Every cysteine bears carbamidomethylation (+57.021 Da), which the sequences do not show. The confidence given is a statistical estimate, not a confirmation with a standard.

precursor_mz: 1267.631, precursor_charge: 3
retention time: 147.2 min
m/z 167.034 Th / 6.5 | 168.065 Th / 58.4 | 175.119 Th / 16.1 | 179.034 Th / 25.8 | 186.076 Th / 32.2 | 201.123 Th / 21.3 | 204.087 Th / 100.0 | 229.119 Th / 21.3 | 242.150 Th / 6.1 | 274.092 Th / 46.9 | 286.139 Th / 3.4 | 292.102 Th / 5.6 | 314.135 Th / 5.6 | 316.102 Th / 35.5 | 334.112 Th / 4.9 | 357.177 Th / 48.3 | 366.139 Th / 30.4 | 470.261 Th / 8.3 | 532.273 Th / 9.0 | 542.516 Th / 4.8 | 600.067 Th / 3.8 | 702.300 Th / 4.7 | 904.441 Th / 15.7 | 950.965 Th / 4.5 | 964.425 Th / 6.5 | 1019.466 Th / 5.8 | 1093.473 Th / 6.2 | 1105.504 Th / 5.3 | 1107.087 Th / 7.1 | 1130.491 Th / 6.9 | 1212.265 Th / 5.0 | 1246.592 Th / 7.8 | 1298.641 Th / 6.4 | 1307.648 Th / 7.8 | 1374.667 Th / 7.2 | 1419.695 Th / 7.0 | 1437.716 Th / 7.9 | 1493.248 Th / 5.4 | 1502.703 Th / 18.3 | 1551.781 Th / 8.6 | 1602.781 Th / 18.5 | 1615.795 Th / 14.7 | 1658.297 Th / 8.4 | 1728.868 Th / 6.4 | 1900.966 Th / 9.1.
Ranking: {"DLQIQTTQQMQTTAAQITALLQQVQDKEDEIDR": "confident"}
Mods: none
Calculated mass: 3799.8898 Da
Cleavages seen: 16 of 32
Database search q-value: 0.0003
Protein match: Leucine-rich repeat-containing protein DDB_G0290503 isoform X1 (LOC106569441, A0ABM3CUI0)
Residues: 404-436
Peak labels: {"b(3)": 357.18, "a(2)": 201.12, "b(2)": 229.12, "y(12)": 1502.70, "y(1)": 175.12, "y(7)": 904.44, "y(13)": 1615.80, "b(17)": 1900.97, "y(4)": 532.27, "y(27)^2": 1551.78, "b(4)": 470.26, "y(23)^2": 1307.65, "y(10)": 1246.59, "y(11)": 1374.67, "y(19)^2": 1107.09, "y(9)-17": 1130.49, "y(23)-18^2": 1298.64, "y(14)": 1728.87, "y(8)": 1019.47, "y(16)^2": 950.97}

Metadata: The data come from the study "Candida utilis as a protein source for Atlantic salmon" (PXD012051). Taxon: Salmo salar. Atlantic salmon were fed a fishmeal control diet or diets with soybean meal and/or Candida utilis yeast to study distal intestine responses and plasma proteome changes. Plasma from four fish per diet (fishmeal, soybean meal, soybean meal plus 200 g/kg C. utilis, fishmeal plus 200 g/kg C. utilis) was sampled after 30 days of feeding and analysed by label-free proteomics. The sample: material: blood plasma. Proteolytic enzyme: trypsin. Acquisition instrument: Q Exactive.